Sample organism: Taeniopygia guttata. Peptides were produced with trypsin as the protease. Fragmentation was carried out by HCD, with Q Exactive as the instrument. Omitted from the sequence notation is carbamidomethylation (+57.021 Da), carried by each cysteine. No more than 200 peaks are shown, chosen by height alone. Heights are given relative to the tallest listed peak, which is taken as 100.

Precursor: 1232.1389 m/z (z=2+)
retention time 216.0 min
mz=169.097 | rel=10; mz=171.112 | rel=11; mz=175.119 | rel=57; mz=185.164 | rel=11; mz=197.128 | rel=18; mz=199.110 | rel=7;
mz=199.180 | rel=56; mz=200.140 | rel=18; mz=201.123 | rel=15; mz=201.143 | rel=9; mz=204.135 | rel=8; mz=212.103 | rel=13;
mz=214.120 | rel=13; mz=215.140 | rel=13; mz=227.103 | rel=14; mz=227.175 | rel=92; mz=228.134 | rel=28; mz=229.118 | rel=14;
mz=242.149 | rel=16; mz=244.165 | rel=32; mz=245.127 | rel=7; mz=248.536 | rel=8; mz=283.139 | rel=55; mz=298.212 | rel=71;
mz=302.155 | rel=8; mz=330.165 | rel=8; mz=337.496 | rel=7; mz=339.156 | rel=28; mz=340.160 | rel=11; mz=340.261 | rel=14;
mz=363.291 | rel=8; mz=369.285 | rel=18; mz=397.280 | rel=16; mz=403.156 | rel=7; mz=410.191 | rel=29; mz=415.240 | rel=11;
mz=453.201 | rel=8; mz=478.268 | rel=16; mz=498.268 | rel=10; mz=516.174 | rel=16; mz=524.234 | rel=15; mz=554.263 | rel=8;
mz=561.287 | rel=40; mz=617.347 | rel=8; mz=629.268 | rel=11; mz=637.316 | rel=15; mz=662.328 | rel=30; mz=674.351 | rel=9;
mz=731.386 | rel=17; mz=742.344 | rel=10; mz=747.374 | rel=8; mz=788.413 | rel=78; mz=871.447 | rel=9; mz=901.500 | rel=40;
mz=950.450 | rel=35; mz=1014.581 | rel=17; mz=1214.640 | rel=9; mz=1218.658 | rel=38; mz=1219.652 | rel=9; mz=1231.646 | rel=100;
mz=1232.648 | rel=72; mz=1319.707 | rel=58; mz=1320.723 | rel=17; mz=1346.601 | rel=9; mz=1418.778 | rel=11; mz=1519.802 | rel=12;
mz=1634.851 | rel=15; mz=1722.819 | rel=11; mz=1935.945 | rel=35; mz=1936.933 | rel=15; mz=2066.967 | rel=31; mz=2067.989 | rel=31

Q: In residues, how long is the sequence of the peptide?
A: It has 24 residues.

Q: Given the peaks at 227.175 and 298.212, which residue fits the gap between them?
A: Gap of 71.037 observed, consistent with residue mass 71.037 for alanine (A).

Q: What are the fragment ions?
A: 171.11 (internal AV) | 199.18 (a2) | 201.12 (internal TV) | 227.18 (b2) | 228.13 (internal LGG) | 229.12 (internal LD) | 298.21 (b3) | 302.16 (internal AVM) | 369.29 (a4) | 397.28 (b4) | 561.29 (y5) | 731.39 (y7) | 788.41 (y8) | 901.50 (y9) | 1014.58 (y10) | 1218.66 (y12) | 1219.65 (y12 13C) | 1319.71 (y13) | 1418.78 (y14) | 1519.80 (y15) | 1634.85 (y16) | 1935.95 (y19) | 1936.93 (y19 13C) | 2066.97 (y20)

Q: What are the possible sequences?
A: LIAVMGDEDTVTGFLLGGIGELDK
Estimated probability: 0.99

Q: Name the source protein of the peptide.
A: V-ATPase 14 kDa subunit (B5G4A4), residues 7 to 30 (shared; other genes: 1).